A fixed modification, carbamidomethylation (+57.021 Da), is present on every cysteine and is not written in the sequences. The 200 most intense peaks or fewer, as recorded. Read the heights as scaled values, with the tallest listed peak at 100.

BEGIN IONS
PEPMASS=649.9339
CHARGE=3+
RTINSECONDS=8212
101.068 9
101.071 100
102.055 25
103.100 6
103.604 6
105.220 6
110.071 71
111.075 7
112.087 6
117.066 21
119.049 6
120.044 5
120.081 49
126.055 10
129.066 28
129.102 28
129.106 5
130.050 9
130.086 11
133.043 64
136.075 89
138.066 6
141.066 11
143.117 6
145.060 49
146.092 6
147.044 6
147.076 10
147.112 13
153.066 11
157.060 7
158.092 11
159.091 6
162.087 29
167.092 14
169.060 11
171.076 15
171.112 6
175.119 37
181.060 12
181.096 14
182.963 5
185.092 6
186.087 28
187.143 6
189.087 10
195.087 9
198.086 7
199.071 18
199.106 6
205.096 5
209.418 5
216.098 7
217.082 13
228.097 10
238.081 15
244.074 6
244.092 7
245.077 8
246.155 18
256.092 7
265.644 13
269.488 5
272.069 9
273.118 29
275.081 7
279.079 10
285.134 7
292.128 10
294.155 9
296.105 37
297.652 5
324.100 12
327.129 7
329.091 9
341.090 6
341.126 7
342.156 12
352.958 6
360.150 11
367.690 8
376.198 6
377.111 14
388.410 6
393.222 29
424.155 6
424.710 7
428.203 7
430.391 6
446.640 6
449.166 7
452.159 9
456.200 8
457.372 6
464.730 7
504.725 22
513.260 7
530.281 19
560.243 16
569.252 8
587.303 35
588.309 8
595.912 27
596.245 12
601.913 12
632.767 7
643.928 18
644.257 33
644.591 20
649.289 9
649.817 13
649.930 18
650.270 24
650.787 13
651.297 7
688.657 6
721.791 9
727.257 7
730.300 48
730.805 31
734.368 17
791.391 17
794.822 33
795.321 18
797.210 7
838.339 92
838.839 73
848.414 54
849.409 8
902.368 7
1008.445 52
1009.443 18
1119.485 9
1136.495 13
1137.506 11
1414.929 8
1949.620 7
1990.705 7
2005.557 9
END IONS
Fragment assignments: 175.119: y1+; 246.155: y2+; 393.222: y3+; 530.281: y4+; 265.644: y4++; 587.303: y5+; 294.155: y5++; 734.368: y6+; 367.690: y6++; 791.391: y7+; 848.414: y8+; 424.710: y8++; 1008.445: y9+; 504.725: y9++; 1136.495: y10+; 730.300: y12++; 794.822: y13++; 838.339: y14++; 902.368: y15++; 601.913: y15+++; 145.060: b2+; 273.118: b3+; 360.150: b4+; 158.092: y1-NH3+; 376.198: y3-NH3+; 513.260: y4-NH3+; 1119.485: y10-NH3+; 560.243: y10-NH3++; 721.791: y12-NH3++; 256.092: b3-NH3+; 117.066: a2+; 643.928: p-H2O+++; 644.257: p-NH3+++; 649.930: p+++; 167.092: int GH-CO; 186.087: int GQ; 189.087: int SE-CO; 195.087: int GH; 198.086: int QS-H2O; 199.071: int SE-H2O; 205.096: int GF; 216.098: int QS; 217.082: int SE; 275.081: int CGG; 285.134: int HF; 292.128: int YQ; 296.105: int CY-CO; 324.100: int CY; 342.156: int FGH; 377.111: int SEC; 452.159: int CYQ; 101.071: Q immonium; 102.055: E immonium; 110.071: H immonium; 112.087: R-NH3 immonium; 120.081: F immonium; 133.043: C(cam) immonium; 136.075: Y immonium; 111.075: H immonium 13C; 588.309: y5+ 13C; 644.591: p-NH3+++ 13C; 650.270: p+++ 13C; 730.805: y12++ 13C; 795.321: y13++ 13C; 838.839: y14++ 13C; 1009.443: y9+ 13C; 1137.506: y10+ 13C
What it could be:
1. SGQSECYQCGGFGHFAR (prob. 99%)
Modified residues: only the fixed ones
Mass error: +0.5 ppm
Intensity explained: 71%
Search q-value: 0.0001
Taxon: Brugia malayi

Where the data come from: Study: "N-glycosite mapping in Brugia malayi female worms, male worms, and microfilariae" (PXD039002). The material is from Brugia malayi. Recorded for this sample: material: whole worms; time: adult male; treatment: PNGase F deglycosylation in 18O water; extract: total tryptic peptides (no enrichment). The protein sample was treated with trypsin for digestion. Instrument for these spectra: Q Exactive.